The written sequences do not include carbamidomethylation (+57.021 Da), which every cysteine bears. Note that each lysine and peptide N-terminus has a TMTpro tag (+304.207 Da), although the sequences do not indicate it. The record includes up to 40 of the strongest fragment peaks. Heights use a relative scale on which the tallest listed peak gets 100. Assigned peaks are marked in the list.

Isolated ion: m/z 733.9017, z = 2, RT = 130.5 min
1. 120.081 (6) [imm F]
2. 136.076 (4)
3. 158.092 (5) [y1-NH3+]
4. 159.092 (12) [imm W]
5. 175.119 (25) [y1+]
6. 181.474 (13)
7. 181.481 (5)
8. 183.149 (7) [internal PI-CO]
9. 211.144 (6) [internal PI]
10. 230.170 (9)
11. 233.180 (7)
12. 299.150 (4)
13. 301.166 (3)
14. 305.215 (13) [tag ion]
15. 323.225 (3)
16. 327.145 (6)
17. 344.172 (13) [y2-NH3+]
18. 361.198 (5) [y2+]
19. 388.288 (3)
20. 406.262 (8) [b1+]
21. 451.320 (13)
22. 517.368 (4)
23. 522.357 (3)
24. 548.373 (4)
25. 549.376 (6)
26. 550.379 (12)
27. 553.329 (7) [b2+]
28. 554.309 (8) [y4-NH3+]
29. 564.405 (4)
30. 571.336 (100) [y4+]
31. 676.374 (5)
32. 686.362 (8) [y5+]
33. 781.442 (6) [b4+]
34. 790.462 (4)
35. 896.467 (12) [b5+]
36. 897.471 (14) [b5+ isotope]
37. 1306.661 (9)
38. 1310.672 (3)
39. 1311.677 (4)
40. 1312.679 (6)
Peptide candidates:
1. TFLDDPIWR	very strong, 99%
Modified residues: only the fixed ones
Precursor mass error: -0.1 ppm
Backbone bonds with an ion: 6 of 8
Protein match: Cytoplasmic FMR1-interacting protein 1 (Cyfip1, Q7TMB8)
Position in protein: 1102-1110
Organism: Mus musculus

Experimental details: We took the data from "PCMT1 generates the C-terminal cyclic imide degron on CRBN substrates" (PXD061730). The study covers Homo sapiens and Mus musculus. Sample details: run type: fraction series; material: hippocampus; tmt channels: wild type and Crbn knockout mice (4 each); fraction: 14. Digestion enzyme: trypsin. Run on Orbitrap Eclipse, fragmented with HCD.